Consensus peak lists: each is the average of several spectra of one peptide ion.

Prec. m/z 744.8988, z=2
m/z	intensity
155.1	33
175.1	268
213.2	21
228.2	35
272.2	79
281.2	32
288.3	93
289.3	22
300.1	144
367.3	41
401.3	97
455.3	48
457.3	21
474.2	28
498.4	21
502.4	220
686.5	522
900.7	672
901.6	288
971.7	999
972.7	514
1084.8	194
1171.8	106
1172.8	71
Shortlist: {"DSDSLADVALTIIR": "99%"}
Formula: C63H109N17O24
Monoisotopic mass: 1487.7831 Da
Backbone bonds with an ion: 8 of 13
Interpreted peaks: 288.3 = y2, 401.3 = y3, 502.4 = y4, 686.5 = y6, 900.7 = y8, 971.7 = y9, 1084.8 = y10, 1171.8 = y11, 300.1 = b3-18, 175.1 = a2 or y1, 901.6 = y8 isotope, 972.7 = y9 isotope, 1172.8 = y11 isotope

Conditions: organism=Zea mays. Fragmentation = HCD. Fragment m/z values are accurate only to about 0.5.